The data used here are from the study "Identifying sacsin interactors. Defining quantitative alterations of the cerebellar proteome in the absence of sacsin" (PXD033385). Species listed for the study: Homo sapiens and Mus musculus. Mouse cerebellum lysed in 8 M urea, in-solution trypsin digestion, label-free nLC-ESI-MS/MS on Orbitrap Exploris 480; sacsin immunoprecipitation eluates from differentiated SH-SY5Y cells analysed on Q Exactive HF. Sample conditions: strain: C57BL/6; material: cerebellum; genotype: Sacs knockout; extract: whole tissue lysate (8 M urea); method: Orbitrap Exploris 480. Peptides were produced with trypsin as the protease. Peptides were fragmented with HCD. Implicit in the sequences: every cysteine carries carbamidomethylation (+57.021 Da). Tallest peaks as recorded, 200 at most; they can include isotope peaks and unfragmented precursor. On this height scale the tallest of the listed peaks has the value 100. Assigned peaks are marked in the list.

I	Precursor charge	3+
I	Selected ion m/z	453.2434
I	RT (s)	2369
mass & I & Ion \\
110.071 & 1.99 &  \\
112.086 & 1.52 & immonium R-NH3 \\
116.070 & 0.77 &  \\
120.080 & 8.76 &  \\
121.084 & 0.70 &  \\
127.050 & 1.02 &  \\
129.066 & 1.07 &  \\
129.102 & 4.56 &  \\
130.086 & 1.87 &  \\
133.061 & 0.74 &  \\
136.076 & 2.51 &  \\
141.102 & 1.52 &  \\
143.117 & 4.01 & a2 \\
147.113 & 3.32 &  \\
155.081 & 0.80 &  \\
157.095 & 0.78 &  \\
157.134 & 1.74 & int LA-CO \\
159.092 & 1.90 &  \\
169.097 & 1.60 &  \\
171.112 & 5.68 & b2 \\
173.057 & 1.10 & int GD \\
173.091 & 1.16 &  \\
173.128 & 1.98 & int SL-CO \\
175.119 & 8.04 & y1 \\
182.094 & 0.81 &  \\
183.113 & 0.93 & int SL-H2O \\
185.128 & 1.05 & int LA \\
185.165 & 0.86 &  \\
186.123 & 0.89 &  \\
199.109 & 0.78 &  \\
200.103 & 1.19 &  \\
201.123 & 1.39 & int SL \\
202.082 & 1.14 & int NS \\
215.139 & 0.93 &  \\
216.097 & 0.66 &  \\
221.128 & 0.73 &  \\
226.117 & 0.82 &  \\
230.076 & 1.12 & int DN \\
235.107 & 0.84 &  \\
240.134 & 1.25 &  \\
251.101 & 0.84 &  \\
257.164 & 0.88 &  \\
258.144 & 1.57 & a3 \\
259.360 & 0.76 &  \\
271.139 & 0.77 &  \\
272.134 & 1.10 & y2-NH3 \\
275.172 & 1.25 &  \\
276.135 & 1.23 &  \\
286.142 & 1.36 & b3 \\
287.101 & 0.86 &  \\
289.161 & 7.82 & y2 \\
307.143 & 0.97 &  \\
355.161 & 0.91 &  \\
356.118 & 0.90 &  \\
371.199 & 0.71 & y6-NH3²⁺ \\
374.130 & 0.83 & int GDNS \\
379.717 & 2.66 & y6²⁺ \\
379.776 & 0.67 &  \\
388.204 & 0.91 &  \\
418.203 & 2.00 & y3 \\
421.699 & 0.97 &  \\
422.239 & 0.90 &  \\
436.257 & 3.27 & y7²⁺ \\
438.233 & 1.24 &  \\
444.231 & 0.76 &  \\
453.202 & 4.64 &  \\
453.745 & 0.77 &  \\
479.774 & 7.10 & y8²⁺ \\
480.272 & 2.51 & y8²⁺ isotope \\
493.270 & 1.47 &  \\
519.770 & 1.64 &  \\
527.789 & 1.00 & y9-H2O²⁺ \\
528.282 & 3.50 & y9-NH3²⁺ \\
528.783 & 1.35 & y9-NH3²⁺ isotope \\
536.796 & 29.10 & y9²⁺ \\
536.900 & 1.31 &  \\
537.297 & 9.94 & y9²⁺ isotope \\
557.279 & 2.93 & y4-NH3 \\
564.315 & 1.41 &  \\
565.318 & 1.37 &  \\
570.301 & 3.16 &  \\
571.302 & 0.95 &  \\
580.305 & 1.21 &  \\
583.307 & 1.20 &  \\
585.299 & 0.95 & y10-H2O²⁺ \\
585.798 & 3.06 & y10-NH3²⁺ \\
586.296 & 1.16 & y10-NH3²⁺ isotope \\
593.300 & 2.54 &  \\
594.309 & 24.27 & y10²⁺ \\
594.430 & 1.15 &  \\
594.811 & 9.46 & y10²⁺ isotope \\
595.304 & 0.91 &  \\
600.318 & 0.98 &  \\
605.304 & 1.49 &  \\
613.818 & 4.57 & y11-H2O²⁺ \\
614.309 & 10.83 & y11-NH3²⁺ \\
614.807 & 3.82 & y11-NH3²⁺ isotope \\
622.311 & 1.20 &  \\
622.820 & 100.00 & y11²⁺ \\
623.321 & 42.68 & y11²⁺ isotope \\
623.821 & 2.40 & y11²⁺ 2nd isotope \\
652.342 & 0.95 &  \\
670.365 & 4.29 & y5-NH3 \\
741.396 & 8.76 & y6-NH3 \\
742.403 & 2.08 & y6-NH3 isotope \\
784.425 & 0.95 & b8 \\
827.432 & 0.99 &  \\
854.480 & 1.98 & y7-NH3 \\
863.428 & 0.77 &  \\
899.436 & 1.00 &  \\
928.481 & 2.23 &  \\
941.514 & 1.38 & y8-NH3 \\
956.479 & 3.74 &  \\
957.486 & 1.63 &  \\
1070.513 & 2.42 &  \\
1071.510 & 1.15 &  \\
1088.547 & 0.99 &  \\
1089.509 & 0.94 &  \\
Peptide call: LGDNSLAIRENR 99%
PTMs: none; Chemical formula: C55H96N20O20; Explained intensity: 76%; Bond coverage: 10 of 11; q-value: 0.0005; Protein's organism: Mus musculus; Peptide ends: one end was not made by the enzyme; Residues the ladder does not order: A7-I8